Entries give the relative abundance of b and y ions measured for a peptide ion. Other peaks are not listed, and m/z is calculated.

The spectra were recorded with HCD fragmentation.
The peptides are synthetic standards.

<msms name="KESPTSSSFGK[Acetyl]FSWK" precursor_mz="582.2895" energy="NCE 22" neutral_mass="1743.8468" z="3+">
<mz>147.113 258.145 272.142 333.192 345.177 369.203 397.713 402.690 420.224 471.248 476.225 504.735 514.764 543.277 558.280 567.293 589.788 601.796 630.309 663.322 700.846 706.838 717.341 737.398 794.420 799.878 804.373 941.488 951.442 1008.463 1028.520 1115.552 1178.569</mz>
<i>9.0 3.0 1.0 12.0 5.0 4.0 16.0 2.0 14.0 40.0 5.0 5.0 12.0 8.0 6.0 30.0 12.0 4.0 12.0 7.0 3.0 7.0 17.0 13.0 100.0 3.0 37.0 37.0 9.0 1.0 13.0 3.0 2.0</i>
<ion>"y1" "b2" "b5(2+)" "y2" "b3" "y5(2+)" "y6(2+)" "b8(2+)" "y3" "y7(2+)" "b9(2+)" "b10(2+)" "y8(2+)" "b5" "y9(2+)" "y4" "b11(2+)" "y10(2+)" "b6" "b12(2+)" "y12(2+)" "b13(2+)" "b7" "y5" "y6" "b14(2+)" "b8" "y7" "b9" "b10" "y8" "y9" "b11"</ion>
</msms>

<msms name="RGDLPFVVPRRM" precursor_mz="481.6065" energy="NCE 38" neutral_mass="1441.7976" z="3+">
<mz>214.130 270.150 280.160 306.159 329.157 329.694 343.685 379.229 442.241 452.763 462.261 501.289 539.294 557.831 559.313 569.330 615.345 643.856 658.382 686.362 757.450 785.430 884.499 904.519 1001.571</mz>
<i>1.0 17.0 7.0 6.0 52.0 5.0 1.0 3.0 100.0 1.0 3.0 19.0 2.0 27.0 11.0 3.0 3.0 10.0 21.0 49.0 17.0 18.0 2.0 2.0 2.0</i>
<ion>"b2" "b5(2+)" "y4(2+)" "y2" "b3" "y5(2+)" "b6(2+)" "y6(2+)" "b4" "y7(2+)" "y3" "y8(2+)" "b5" "y9(2+)" "y4" "b10(2+)" "y10(2+)" "y11(2+)" "y5" "b6" "y6" "b7" "b8" "y7" "y8"</ion>
</msms>

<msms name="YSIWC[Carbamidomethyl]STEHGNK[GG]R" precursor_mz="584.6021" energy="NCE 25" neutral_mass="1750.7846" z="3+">
<mz>251.103 363.194 364.187 478.239 521.755 550.266 588.321 601.770 694.810 725.380 751.352 794.868 854.423 955.470 1042.502 1202.533</mz>
<i>14.0 1.0 1.0 2.0 8.0 2.0 4.0 44.0 100.0 4.0 57.0 46.0 1.0 1.0 3.0 1.0</i>
<ion>"b2" "y5(2+)" "b3" "y7(2+)" "y8(2+)" "b4" "y4" "y9(2+)" "y10(2+)" "y5" "y11(2+)" "y12(2+)" "y6" "y7" "y8" "y9"</ion>
</msms>

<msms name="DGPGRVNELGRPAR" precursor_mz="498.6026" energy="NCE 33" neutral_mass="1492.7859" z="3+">
<mz>175.119 335.211 343.209 456.754 506.288 825.385</mz>
<i>25.0 100.0 37.5 12.5 37.5 25.0</i>
<ion>"y1" "y6(2+)" "y3" "y8(2+)" "y9(2+)" "b8"</ion>
</msms>

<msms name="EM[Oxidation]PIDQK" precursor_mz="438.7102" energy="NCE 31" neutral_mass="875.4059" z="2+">
<mz>147.113 275.171 277.085 300.671 390.198 503.282 600.335 747.371</mz>
<i>15.0 26.0 13.0 21.0 27.0 6.0 100.0 1.0</i>
<ion>"y1" "y2" "b2" "y5(2+)" "y3" "y4" "y5" "y6"</ion>
</msms>

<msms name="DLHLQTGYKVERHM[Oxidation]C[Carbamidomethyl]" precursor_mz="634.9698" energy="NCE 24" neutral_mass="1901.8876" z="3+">
<mz>179.048 229.118 326.084 366.177 424.181 463.143 479.261 488.229 528.777 569.760 578.311 598.271 607.320 619.244 642.833 648.795 712.824 720.883 748.286 769.366 789.413 837.896 847.355 862.930 928.452</mz>
<i>22.4 6.1 8.2 53.1 8.2 4.1 12.2 8.2 4.1 4.1 8.2 8.2 8.2 6.1 4.1 18.4 36.7 6.1 12.2 100.0 16.3 34.7 14.3 6.1 12.2</i>
<ion>"y1" "b2" "y2" "b3" "y6(2+)" "y3" "b4" "y7(2+)" "b9(2+)" "y8(2+)" "b10(2+)" "y9(2+)" "b5" "y4" "b11(2+)" "y10(2+)" "y11(2+)" "b12(2+)" "y5" "y12(2+)" "b13(2+)" "y13(2+)" "y6" "b14(2+)" "b8"</ion>
</msms>